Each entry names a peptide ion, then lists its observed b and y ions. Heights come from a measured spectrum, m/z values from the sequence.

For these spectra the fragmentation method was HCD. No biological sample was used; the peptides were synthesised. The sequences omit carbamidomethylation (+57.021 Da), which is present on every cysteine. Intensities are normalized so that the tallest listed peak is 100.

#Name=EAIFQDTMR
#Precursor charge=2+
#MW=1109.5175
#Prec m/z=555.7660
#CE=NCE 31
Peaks
175.119	12% "y1"
201.087	37% "b2"
306.159	4% "y2"
314.171	9% "b3"
325.650	2% "y5^2"
399.184	22% "y6^2"
407.207	21% "y3"
455.726	2% "y7^2"
522.234	42% "y4"
650.293	60% "y5"
797.361	100% "y6"
910.445	21% "y7"
981.482	2% "y8"
//

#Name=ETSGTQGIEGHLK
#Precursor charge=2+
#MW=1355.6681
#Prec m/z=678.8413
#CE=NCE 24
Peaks
147.113	23% "y1"
231.098	16% "b2"
260.197	21% "y2"
375.151	4% "b4"
397.256	3% "y3"
441.246	4% "y8^2"
454.277	41% "y4"
476.199	12% "b5"
491.769	4% "y9^2"
520.280	19% "y10^2"
563.796	100% "y11^2"
583.320	49% "y5"
604.257	13% "b6"
614.320	48% "y12^2"
696.404	18% "y6"
753.425	100% "y7"
774.363	5% "b8"
881.484	49% "y8"
982.532	23% "y9"
1039.553	30% "y10"
1097.486	12% "b11"
1126.585	45% "y11"
1210.570	18% "b12"
//

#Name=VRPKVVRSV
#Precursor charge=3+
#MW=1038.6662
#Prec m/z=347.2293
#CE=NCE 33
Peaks
118.086	1% "y1"
205.118	3% "y2"
230.648	1% "y4^2"
241.166	1% "b4^2"
256.177	28% "b2"
280.182	1% "y5^2"
290.700	10% "b5^2"
340.234	1% "b6^2"
353.230	2% "b3"
361.219	41% "y3"
392.756	2% "y7^2"
418.285	1% "b7^2"
460.288	100% "y4"
461.801	1% "b8^2"
470.806	18% "y8^2"
481.325	37% "b4"
559.356	35% "y5"
580.393	3% "b5"
679.461	1% "b6"
687.451	7% "y6"
784.504	2% "y7"
//

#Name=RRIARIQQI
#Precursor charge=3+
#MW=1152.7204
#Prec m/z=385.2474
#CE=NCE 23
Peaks
132.102	41% "y1"
157.108	23% "b2^2"
260.160	14% "y2"
327.220	31% "b5^2"
383.762	29% "b6^2"
447.791	100% "b7^2"
511.820	78% "b8^2"
841.525	11% "y7"
//

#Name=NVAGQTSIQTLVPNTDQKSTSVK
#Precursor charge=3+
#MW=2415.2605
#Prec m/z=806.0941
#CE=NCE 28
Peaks
147.113	4% "y1"
214.119	93% "b2"
246.181	2% "y2"
285.156	34% "b3"
333.213	2% "y3"
342.177	6% "b4"
434.261	2% "y4"
470.236	6% "b5"
521.293	5% "y5"
571.283	6% "b6"
602.812	57% "y11^2"
649.388	3% "y6"
652.346	14% "y12^2"
708.888	4% "y13^2"
759.412	9% "y14^2"
771.400	5% "b8"
777.446	7% "y7"
823.441	13% "y15^2"
879.983	7% "y16^2"
892.473	3% "y8"
923.499	13% "y17^2"
974.023	25% "y18^2"
993.521	3% "y9"
1038.053	8% "y19^2"
1066.563	34% "y20^2"
1102.082	65% "y21^2"
1107.564	4% "y10"
1113.590	2% "b11"
1204.617	100% "y11"
1212.658	2% "b12"
1303.685	18% "y12"
1416.769	6% "y13"
1517.817	6% "y14"
1645.875	3% "y15"
//

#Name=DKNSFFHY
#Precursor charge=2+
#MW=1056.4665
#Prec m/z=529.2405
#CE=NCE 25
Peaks
182.081	14% "y1"
244.129	44% "b2"
319.140	36% "y2"
358.172	17% "b3"
407.680	1% "y6^2"
438.704	76% "b7^2"
445.204	6% "b4"
466.208	17% "y3"
471.727	65% "y7^2"
592.273	6% "b5"
613.277	15% "y4"
700.309	36% "y5"
739.341	16% "b6"
814.352	100% "y6"
876.400	9% "b7"
//

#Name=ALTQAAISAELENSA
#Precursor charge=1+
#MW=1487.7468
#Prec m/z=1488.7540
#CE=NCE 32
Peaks
414.235	41% "b4"
485.272	70% "b5"
556.309	100% "b6"
669.393	25% "b7"
//